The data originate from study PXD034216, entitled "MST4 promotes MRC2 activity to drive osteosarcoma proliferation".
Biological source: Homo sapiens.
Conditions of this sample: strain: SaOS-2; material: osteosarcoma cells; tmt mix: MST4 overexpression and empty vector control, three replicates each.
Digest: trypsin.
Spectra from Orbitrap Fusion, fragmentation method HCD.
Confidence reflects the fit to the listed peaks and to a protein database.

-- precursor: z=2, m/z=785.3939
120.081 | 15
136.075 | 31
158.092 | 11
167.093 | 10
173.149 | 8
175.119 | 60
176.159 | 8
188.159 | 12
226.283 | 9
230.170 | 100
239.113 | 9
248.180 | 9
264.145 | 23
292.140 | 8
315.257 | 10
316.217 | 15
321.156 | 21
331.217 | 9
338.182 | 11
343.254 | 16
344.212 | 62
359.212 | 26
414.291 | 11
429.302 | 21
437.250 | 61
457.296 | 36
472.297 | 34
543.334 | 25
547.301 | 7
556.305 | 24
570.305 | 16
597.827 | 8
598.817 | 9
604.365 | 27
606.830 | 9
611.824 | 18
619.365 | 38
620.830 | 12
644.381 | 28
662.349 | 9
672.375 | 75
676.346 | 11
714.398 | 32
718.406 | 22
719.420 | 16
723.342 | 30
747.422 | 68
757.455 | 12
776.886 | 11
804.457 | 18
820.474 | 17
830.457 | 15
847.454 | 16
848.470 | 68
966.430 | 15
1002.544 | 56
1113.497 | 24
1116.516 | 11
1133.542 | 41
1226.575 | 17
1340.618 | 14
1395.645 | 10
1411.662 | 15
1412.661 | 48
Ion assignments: y1 at 175.119; y2 at 338.182; y3 at 437.250; y6 at 723.342; y8 at 966.430; y9 at 1113.497; y10 at 1226.575; b1 at 344.212; b2 at 457.296; b3 at 604.365; b4 at 718.406; b5 at 847.454; b8 at 1133.542; y1-NH3 at 158.092; y2-NH3 at 321.156; b8-NH3 at 1116.516; a1 at 316.217; a2 at 429.302; prec-NH3^2+ at 776.886; imm F at 120.081; imm Y at 136.075; whole tag at 230.170
Proposed sequence: (+229.16)-NLFNEGNDVYR [confident, 99%]
PTMs: a TMT 6/10/11-plex tag on the N-terminus
Formula: C66[13C]4H105N18[15N]O22
Error: -3.4 ppm
Intensity explained: 43%
Protein match: Zinc finger CCCH domain-containing protein 7A (ZC3H7A, Q8IWR0)
Location: 45-55
Organism: Homo sapiens
Neutral mass: 1568.773 Da
Residues whose order the peaks leave open: G6-D8